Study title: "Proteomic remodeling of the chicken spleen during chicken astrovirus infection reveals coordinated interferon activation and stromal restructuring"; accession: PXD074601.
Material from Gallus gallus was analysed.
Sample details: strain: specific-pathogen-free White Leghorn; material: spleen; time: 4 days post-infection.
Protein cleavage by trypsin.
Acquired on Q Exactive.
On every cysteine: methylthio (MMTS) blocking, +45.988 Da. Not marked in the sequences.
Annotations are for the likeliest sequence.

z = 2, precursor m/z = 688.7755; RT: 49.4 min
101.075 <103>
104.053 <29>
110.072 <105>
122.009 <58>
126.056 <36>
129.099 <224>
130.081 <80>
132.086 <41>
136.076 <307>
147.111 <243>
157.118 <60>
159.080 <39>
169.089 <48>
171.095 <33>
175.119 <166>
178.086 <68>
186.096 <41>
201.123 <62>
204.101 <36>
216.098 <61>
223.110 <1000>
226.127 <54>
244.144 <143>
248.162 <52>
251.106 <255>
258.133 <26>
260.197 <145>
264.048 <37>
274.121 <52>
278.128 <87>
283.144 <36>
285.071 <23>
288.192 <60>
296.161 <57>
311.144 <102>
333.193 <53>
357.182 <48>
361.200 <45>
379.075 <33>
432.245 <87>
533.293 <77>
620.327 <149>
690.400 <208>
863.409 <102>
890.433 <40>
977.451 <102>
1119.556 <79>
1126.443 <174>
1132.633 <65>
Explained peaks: 147.111 y1 +K, 260.197 y2 +I, 432.245 y4 +GD, 533.293 y5 +T, 620.327 y6 +S, 863.409 y8 +DQ, 977.451 y9 +N, 1126.443 y10 +C, 251.106 b2 +SY, 223.110 a2, 216.098 int(QS), 264.048 int(CN), 379.075 int(CND), 136.076 immonium Y
Leading candidate: SYCNDQSTGDIK [0.99]
Elemental formula: C54H85N15O23S2
Calculated monoisotopic mass: 1375.5384 Da
Error: -1.4 ppm
Cleavages seen: 8 of 11
Measured neutral mass: 1375.536 Da
Order not shown by the fragments: S1-Y2, D5-Q6, G9-D10